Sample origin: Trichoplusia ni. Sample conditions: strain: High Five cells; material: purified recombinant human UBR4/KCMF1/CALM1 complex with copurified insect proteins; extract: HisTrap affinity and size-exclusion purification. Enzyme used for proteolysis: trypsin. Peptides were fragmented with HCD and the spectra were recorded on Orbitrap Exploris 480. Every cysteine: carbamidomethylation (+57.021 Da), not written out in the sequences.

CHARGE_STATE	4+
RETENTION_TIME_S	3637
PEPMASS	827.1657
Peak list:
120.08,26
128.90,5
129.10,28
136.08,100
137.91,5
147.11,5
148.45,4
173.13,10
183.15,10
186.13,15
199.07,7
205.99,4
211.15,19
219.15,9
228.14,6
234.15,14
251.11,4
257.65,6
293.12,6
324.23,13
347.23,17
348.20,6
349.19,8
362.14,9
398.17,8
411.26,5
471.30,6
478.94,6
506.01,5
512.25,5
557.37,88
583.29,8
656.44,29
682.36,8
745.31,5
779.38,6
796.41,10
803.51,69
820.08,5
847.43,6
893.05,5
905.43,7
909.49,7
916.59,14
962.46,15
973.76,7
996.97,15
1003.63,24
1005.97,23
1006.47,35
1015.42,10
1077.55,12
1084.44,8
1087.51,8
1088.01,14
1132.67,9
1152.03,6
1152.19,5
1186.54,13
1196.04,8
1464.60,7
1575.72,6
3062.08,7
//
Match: GKYYAVNIPLRDGMDDDSYESIFVPIISK
Estimated confidence: 99%
Formula: C150H229N35O47S
Bond coverage: 19 of 28
Order not fixed by the main ion series: G1-K2, P9-D15, P25-I26
Marked peaks: 147.11 y1, 234.15 y2, 347.23 y3, 557.37 y5, 656.44 y6, 803.51 y7, 916.59 y8, 1003.63 y9, 1132.67 y10, 186.13 b2, 349.19 b3, 512.25 b4, 583.29 b5, 682.36 b6, 796.41 b7, 909.49 b8, 847.43 b15^2, 962.46 b17^2, 1005.97 b18^2, 1087.51 b19^2, 1152.03 b20^2, 129.10 y1-H2O, 779.38 b7-NH3, 996.97 b18-H2O^2, 1186.54 b21-H2O^2, 183.15 int IP-CO, 211.15 int IP, 228.14 int NI, 251.11 int SY, 293.12 int YE, 324.23 int IPL, 348.20 int SIF, 398.17 int YYA, 411.26 int PIIS, 120.08 Imm-F, 136.08 Imm-Y, 1006.47 b18^2 iso1, 1088.01 b19^2 iso1